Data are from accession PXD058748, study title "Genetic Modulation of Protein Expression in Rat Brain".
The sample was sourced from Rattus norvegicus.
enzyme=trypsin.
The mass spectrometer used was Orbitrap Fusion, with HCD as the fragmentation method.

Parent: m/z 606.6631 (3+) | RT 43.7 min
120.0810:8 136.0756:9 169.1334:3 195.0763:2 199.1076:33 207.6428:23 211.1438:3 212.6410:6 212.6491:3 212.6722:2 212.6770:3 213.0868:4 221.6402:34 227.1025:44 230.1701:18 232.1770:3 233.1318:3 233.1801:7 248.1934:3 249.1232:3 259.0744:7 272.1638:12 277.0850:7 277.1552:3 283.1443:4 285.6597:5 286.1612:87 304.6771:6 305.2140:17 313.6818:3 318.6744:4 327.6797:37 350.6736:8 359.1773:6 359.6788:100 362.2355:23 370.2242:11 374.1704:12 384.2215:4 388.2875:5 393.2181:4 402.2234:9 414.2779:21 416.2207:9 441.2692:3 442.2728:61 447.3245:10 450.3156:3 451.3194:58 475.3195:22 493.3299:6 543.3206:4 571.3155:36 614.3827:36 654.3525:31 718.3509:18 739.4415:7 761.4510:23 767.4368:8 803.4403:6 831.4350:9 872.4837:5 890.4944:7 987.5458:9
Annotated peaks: {"y(1) +K[TMTpro]": 451.3194, "y(2) +Y": 614.3827, "y(3) +F": 761.4510, "y(4) +E": 890.4944, "y(5) +P": 987.5458, "b(1) +[TMTpro]-H": 442.2728, "b(1)^2": 221.6402, "b(2) +E": 571.3155, "b(2)^2": 286.1612, "b(3) +M[Oxidation]": 718.3509, "b(3)^2": 359.6788, "b(4) +L": 831.4350, "b(4)^2": 416.2207, "y(4)-18": 872.4837, "b(2)-18^2": 277.1552, "b(3)-64": 654.3525, "b(3)-18^2": 350.6736, "b(4)-64": 767.4368, "a(1)": 414.2779, "a(2)": 543.3206, "a(4)": 803.4403, "int(PE-28)": 199.1076, "int(LP)": 211.1438, "int(PE)": 227.1025, "int(EM[Oxidation]-18)": 259.0744, "int(EM[Oxidation])": 277.0850, "int(PEF)": 374.1704, "immonium F": 120.0810, "immonium Y": 136.0756, "whole tag": 305.2140}
Assignment: [TMTpro]-HEM[Oxidation]LPEFYK[TMTpro]
Reliability: 0.99
Molecular formula: C72[13C]14H130N14[15N]4O22S | Monoisotopic mass: 1816.9679 Da | Error: -0.2 ppm | Explained intensity: 73% | Bonds covered: 8 of 8 | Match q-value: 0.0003 | Protein: Cullin-associated NEDD8-dissociated protein 1 (Cand1, P97536) | Stretches of unproven order: none